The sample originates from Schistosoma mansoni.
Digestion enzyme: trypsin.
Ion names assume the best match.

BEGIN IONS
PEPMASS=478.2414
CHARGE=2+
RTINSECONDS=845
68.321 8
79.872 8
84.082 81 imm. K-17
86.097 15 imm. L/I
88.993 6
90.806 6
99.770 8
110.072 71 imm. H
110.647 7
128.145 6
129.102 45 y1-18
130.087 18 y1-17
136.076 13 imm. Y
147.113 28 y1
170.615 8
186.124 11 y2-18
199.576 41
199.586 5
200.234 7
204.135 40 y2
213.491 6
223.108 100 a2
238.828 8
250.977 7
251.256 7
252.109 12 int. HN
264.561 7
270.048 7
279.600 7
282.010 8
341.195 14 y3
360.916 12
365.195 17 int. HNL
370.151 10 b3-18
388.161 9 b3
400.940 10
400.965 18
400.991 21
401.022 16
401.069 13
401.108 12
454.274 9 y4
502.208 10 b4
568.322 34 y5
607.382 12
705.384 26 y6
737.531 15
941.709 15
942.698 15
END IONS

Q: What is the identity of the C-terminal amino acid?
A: The residue is lysine (K).

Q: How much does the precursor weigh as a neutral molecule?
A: 954.468 Da, where the mass equals 2 times (m/z − 1.00728).

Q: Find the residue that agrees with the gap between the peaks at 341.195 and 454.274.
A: The difference is 113.079, which corresponds to leucine or isoleucine (L/I), residue mass 113.084.

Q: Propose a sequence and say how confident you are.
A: SYHNLHGK - 99%

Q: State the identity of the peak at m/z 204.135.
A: The peak at m/z 204.135 belongs to y2, i.e. the last 2 residues (GK), charge 1+.

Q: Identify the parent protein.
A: Uncharacterized protein (A0A5K4EAW1), residues 335 to 342; it is shared, with other genes numbering 1.

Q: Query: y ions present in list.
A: y1, y2, y3, y4, y5 and y6.

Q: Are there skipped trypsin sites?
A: There are none.